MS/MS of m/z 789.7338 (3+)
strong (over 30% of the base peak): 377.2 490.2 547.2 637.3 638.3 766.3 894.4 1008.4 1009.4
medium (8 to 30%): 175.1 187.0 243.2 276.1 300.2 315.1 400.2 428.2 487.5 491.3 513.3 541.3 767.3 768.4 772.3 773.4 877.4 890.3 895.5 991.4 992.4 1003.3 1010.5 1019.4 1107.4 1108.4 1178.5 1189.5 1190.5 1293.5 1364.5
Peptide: GAGELLDFSLADAVNQEFLTTR
How sure: 0.99
Molecular formula: C104H163N27O36; Calculated monoisotopic mass: 2366.1754 Da; From protein: Desmin (DES, P17661); Residues: 84-105; Observed mass: 2366.180 Da; Order not fixed by the main ion series: G1-E4, D7-S9
Ions assigned: y1 175.1; y2 276.1; y3 377.2; y4 490.2; y5 637.3; y6 766.3; y7 894.4; y8 1008.4; y9 1107.4; y10 1178.5; y11 1293.5; b4 315.1; b5 428.2; b6 541.3; b9 890.3; b10 1003.3; b12 1189.5; y7-NH3 877.4; y8-NH3 991.4; a5 400.2; a6 513.3; y4 iso1 491.3; y5 iso1 638.3; y6 iso1 767.3; y7 iso1 895.5; y8-NH3 iso1 992.4; y8 iso1 1009.4; b12 iso1 1190.5

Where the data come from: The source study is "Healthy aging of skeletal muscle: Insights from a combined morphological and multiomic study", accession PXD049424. Sample origin: Homo sapiens. Experimental condition: material: skeletal muscle biopsy; clinical group: healthy (no neuromuscular disorder); extract: whole tissue protein lysate, tryptic digest. The peptides result from digestion with trypsin. Tandem mass spectra were obtained on Orbitrap Fusion Lumos by means of HCD fragmentation. Fragment tolerance: 0.5 m/z.